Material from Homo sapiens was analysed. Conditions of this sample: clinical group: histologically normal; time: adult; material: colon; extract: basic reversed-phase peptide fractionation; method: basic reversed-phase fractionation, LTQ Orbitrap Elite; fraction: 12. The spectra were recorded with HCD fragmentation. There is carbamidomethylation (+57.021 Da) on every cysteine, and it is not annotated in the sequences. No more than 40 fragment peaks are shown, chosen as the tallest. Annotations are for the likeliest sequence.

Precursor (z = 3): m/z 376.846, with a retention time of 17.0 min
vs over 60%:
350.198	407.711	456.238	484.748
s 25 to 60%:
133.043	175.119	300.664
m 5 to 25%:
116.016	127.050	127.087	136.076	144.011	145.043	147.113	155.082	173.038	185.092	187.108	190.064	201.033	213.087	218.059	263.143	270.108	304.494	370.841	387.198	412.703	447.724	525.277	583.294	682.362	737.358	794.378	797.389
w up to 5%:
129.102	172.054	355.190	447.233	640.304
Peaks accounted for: 127.09 [GP-CO internal] | 133.04 [a1] | 155.08 [GP internal] | 175.12 [y1] | 185.09 [PD-CO internal] | 190.06 [a2] | 213.09 [PD internal] | 218.06 [b2] | 270.11 [GPD internal] | 300.66 [y5 2+] | 304.49 [y8 3+] | 350.20 [y6 2+] | 370.84 [prec-H2O 3+] | 387.20 [y3] | 407.71 [y7 2+] | 447.23 [y8-H2O 2+] | 447.72 [y8-NH3 2+] | 456.24 [y8 2+] | 484.75 [y9 2+] | 525.28 [PDVGR internal] | 583.29 [y5-NH3] | 682.36 [y6-NH3] | 797.39 [y7-NH3]
Shortlist:
1. CGPDVGRPDR (confidence 0.99)
Modified residues: only the fixed ones; Elemental formula: C44H73N17O16S; Calculated monoisotopic mass: 1127.5142 Da; Matched intensity: 83%; Cleavages seen: 7 of 9; Species: Homo sapiens; Neutral mass: 1127.516 Da; Stretches of unproven order: G6-R7, P8-D9